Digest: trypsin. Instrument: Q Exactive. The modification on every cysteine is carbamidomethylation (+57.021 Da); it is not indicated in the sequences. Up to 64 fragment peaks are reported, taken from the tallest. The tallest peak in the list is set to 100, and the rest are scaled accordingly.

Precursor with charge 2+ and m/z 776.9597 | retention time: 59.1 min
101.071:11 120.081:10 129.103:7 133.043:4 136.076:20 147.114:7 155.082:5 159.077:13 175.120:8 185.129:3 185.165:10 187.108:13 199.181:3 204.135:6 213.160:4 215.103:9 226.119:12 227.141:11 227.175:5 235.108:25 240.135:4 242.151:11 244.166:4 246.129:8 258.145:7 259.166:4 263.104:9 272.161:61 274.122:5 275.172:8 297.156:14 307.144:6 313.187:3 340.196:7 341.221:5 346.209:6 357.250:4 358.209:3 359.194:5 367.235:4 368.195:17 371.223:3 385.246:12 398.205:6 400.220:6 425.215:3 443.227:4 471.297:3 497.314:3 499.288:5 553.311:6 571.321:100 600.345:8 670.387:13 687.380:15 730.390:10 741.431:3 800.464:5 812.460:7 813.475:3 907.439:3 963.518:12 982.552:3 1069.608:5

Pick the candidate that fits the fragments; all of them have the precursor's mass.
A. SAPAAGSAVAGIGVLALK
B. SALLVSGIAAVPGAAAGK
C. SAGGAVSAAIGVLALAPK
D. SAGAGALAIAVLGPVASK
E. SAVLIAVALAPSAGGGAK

Option B. Matches (b and y ions) = 3 for A, 13 for B, 4 for C, 2 for D and 6 for E.

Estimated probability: 99%
Fragment assignments:
y1-H2O: 129.103
y1: 147.114
internal-PG: 155.082
b2: 159.077
internal-AL: 185.129
internal-LV-CO: 185.165
y2-NH3: 187.108
internal-LL-CO: 199.181
y2: 204.135
internal-LV: 213.160
internal-PGA: 226.119
internal-LL: 227.175
internal-GIA: 242.151
a3: 244.166
y3-NH3: 258.145
b3: 272.161
y3: 275.172
internal-PGAA: 297.156
internal-GIAA: 313.187
y4: 346.209
a4: 357.250
b4-H2O: 367.235
internal-PGAAA: 368.195
y9^2+: 371.223
b4: 385.246
y5-NH3: 400.220
internal-PGAAAG: 425.215
y7: 571.321
y8: 670.387
y9: 741.431
y10: 812.460
y13: 1069.608